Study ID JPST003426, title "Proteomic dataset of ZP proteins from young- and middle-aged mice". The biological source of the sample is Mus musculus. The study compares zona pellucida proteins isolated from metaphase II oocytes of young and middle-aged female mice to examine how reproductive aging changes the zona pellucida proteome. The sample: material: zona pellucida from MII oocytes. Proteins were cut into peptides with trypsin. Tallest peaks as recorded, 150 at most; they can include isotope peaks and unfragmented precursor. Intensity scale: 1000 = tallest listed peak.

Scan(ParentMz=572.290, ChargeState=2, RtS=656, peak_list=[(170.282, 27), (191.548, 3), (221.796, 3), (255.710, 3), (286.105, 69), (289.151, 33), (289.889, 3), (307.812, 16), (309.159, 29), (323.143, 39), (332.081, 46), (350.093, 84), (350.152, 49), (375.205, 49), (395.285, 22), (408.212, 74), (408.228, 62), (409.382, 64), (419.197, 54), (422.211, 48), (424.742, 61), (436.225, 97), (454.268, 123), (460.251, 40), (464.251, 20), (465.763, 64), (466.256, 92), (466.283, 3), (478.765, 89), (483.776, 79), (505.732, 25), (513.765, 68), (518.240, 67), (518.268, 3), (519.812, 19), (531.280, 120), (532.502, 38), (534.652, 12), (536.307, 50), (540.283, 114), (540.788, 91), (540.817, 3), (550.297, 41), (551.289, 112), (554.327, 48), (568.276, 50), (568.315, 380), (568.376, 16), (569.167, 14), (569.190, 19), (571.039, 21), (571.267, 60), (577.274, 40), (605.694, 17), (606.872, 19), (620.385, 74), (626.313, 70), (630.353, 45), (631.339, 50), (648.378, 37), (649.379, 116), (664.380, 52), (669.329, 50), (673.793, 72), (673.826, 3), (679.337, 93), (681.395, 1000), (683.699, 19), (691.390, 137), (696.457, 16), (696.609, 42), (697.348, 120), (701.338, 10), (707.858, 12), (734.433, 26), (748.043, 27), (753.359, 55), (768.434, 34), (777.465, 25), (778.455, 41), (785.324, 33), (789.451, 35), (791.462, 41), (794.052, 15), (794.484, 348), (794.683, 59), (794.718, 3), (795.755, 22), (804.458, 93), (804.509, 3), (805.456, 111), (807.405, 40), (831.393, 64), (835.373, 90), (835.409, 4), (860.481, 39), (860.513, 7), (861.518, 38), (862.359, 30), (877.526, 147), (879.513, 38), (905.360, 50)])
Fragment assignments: 454.268: y4; 568.315: y5; 681.395: y6; 794.484: y7; 551.289: y5-NH3; 664.380: y6-NH3; 777.465: y7-NH3; 877.526: y8-CH4SO; 286.105: b3-CH4SO; 626.313: b6-CH4SO; 697.348: b7-CH4SO
Matches:
- DSM[Oxidation]LLNAHVK - 0.90
Formula: C48H82N14O16S
Intensity explained: 38%
Cleavages seen: 4 of 9
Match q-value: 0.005
From protein: Zona pellucida sperm-binding protein 2 (Zp2, P20239)
Protein positions: 463-472
Protein's organism: Mus musculus
Observed mass: 1142.565 Da
Stretches of unproven order: D1-M3, A7-K10